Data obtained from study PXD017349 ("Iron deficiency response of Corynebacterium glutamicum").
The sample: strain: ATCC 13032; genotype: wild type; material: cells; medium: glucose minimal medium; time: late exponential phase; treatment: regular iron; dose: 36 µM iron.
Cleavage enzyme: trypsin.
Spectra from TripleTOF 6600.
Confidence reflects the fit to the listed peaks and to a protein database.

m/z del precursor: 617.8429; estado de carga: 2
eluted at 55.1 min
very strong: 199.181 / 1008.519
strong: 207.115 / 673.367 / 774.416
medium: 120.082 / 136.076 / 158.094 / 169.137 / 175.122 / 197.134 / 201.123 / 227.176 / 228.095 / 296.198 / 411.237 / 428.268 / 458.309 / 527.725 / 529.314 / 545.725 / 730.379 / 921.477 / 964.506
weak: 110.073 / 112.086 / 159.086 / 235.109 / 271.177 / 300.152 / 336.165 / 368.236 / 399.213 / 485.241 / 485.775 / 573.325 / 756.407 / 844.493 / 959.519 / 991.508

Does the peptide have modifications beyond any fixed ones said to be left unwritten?
None to report.

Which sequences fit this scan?
- LISFTGSTPVGR | 0.99

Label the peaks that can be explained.
175.122 y1 | 428.268 y4 | 529.314 y5 | 673.367 y7 | 774.416 y8 | 921.477 y9 | 1008.519 y10 | 227.176 b2 | 158.094 y1-17 | 411.237 y4-17 | 756.407 y8-18 | 991.508 y10-17 | 296.198 b3-18 | 199.181 a2 | 201.123 internal-IS | 207.115 internal-SF-28 | 235.109 internal-SF | 112.086 imm(R-17) | 120.082 imm(F)

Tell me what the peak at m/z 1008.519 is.
What appears at m/z 1008.519 is y10, namely the last 10 residues (SFTGSTPVGR), charge 1+.

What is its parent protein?
Vanillin dehydrogenase (vdh, Q8NMB0), residues 229 to 240.